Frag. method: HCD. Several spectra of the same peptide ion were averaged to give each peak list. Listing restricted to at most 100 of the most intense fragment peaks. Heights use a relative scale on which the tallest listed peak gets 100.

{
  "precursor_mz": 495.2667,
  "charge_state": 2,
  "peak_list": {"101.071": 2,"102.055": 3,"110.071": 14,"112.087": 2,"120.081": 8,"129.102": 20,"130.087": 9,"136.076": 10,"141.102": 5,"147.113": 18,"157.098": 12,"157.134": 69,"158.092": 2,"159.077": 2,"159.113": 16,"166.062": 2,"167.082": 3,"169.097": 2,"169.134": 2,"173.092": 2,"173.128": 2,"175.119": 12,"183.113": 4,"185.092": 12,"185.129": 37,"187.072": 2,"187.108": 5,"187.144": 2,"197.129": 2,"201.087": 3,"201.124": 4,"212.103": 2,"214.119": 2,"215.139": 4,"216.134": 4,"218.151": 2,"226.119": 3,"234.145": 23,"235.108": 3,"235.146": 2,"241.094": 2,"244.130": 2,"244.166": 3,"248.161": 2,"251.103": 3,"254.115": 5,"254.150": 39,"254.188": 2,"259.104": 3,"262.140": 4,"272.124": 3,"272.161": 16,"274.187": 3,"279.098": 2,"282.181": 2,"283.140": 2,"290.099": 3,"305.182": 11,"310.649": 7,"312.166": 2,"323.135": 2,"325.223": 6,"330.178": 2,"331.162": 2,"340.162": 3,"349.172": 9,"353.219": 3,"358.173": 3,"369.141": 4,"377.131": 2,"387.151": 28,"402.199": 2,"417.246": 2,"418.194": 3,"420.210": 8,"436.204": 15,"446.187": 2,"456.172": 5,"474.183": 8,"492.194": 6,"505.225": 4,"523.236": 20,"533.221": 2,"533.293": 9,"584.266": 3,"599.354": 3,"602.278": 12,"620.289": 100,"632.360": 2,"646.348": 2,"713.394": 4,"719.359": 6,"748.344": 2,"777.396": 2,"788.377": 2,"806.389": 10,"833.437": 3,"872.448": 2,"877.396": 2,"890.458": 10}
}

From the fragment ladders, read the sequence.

Converting the precursor at m/z 495.2667 (2+) to neutral mass gives 988.519 Da.

Series: y; read from: C-terminus; start: water plus a proton (19.018):
y1 147.113: +128.095 = K
y2 248.161: +101.048 = T
y3 305.182: +57.021 = G
y4 420.210: +115.028 = D
y5 533.293: +113.083 = L/I
y6 632.360: +99.067 = V
y? 833.437: +201.077 = possibly N + S
y? 890.458: +57.021 = G
MH+ minus the last y ion: 99.07 = V

Take a proton (1.007) as the start and read the b series from the N-terminus:
b? 157.098: +156.091 = possibly R, or G + V
b? 214.119: +57.021 = G
b? 358.173: +144.054 = possibly G + S

From these steps alone: VGG{144.054}VLDGTK. Read L as L or I.

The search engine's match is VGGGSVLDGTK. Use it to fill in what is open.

GS weighs 144.053, for the gap of 144.054.
The whole peptide comes to 988.519 Da, against 988.519 measured.

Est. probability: 0.99
Matched peaks:
  147.11 y1+
  248.16 y2+
  305.18 y3+
  420.21 y4+
  533.29 y5+
  632.36 y6+
  833.44 y9+
  890.46 y10+
  157.10 b2+
  214.12 b3+
  358.17 b5+
  130.09 y1-NH3+
  402.20 y4-H2O+
  872.45 y10-H2O+
  340.16 b5-H2O+
  129.10 a2+
  330.18 a5+